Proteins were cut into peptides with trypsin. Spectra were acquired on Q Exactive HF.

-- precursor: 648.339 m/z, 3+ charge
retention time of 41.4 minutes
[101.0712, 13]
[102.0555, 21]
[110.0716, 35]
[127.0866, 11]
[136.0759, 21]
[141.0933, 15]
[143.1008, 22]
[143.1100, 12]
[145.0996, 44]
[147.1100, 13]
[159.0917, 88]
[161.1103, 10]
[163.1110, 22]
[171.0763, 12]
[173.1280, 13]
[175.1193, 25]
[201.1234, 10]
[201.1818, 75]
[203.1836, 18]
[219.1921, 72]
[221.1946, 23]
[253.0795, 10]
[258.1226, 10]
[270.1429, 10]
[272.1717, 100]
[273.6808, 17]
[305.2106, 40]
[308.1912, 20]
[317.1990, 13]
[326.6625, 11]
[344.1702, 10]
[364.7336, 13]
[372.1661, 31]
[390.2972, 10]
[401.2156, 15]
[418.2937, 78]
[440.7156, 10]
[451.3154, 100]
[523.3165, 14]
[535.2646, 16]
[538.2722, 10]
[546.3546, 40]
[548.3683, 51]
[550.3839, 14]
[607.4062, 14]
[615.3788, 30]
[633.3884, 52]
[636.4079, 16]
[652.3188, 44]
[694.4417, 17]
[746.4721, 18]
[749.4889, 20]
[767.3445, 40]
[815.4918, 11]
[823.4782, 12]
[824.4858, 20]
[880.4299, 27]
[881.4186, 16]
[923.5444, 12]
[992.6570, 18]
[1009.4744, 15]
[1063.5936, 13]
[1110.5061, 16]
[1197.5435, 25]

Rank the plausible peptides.
(+304.21)-LQSLSTEIDNHEPR
Certainty: very high

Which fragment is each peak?
y1: 175.1193
y2: 272.1717
y3: 401.2156
y4: 538.2722
y5: 652.3188
y5²⁺: 326.6625
y6: 767.3445
y7: 880.4299
y7²⁺: 440.7156
y8: 1009.4744
y9: 1110.5061
y10: 1197.5435
b1: 418.2937
b2: 546.3546
b3: 633.3884
b4: 746.4721
b7: 1063.5936
b3-H2O: 615.3788
b5-H2O: 815.4918
a1: 390.2972
imm. Q: 101.0712
imm. E: 102.0555
imm. H: 110.0716
tag ion: 305.2106